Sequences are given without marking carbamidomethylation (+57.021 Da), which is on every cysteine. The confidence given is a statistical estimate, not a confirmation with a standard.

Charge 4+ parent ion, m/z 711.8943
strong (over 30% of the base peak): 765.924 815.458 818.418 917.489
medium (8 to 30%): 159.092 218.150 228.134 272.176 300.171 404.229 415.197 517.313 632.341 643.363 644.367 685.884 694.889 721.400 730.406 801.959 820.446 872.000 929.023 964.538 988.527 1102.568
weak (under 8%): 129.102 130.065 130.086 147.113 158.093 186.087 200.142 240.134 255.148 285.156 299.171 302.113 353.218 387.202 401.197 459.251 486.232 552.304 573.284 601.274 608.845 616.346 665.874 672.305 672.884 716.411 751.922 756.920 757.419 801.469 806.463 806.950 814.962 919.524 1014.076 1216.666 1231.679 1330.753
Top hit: WIGPEKGVVHLATAAVLNAVWDLWAK - firm, 99%
Modified residues: none; Monoisotopic mass: 2843.5487 Da; Explained intensity: 87%; Bond coverage: 17 of 25; Neutral mass: 2843.548 Da; Order taken from the database: W1-I2, G3-H10
Peak identities: 129.102 is y(1)-H2O, 130.086 is y(1)-NH3, 147.113 is y(1), 158.093 is internal NA-CO, 159.092 is Imm-W, 186.087 is internal NA, 218.150 is y(2), 228.134 is internal LN, 272.176 is a(2), 285.156 is internal NAV, 299.171 is internal LNA, 300.171 is b(2), 302.113 is internal WD, 387.202 is y(3)-NH3, 401.197 is y(6)-NH3²⁺, 404.229 is y(3), 415.197 is internal WDL, 459.251 is y(7)²⁺, 486.232 is internal DLWA, 517.313 is y(4), 552.304 is b(10)²⁺, 601.274 is internal WDLW, 608.845 is b(11)²⁺, 632.341 is y(5), 643.363 is b(19)³⁺, 644.367 is b(12)²⁺, 685.884 is b(13)-H2O²⁺, 694.889 is b(13)²⁺, 721.400 is b(14)-H2O²⁺, 730.406 is b(14)²⁺, 756.920 is b(15)-H2O²⁺, 757.419 is b(15)-NH3²⁺, 765.924 is b(15)²⁺, 806.950 is b(16)-NH3²⁺, 815.458 is b(16)²⁺, 818.418 is y(6), 872.000 is b(17)²⁺, 917.489 is y(7), 929.023 is b(18)²⁺, 964.538 is b(19)²⁺, 988.527 is y(8), 1014.076 is b(20)²⁺, 1102.568 is y(9)

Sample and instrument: Species: Homo sapiens. Peptides were produced with trypsin as the protease. Peptides were fragmented with HCD.